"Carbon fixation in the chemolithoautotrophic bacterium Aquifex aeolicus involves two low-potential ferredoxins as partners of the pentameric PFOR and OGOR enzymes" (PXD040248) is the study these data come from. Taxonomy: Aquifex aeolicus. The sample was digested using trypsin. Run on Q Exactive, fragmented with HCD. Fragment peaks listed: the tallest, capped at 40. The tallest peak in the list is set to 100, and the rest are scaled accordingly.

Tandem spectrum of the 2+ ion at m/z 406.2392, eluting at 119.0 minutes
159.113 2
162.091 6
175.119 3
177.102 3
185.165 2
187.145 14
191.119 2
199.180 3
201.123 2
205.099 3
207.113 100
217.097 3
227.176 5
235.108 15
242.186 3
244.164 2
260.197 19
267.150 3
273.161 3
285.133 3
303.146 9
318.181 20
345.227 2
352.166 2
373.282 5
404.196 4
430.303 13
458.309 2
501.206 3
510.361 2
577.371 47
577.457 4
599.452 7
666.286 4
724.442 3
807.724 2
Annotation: {"207.11": "a2", "577.37": "y5", "318.18": "internal FGI", "260.20": "y2", "235.11": "b2", "430.30": "y4", "373.28": "y3", "227.18": "internal IL", "242.19": "y2-H2O", "217.10": "b2-H2O", "724.44": "y6", "205.10": "internal FG", "199.18": "internal IL-CO", "177.10": "internal FG-CO", "352.17": "internal FFG"}
Best candidate: SFFGILK
P(correct): 99%
Modifications: none
Precursor mass error: -0.2 ppm
Matched intensity: 75%
Neutral mass: 810.464 Da
Stretches of unproven order: L6-K7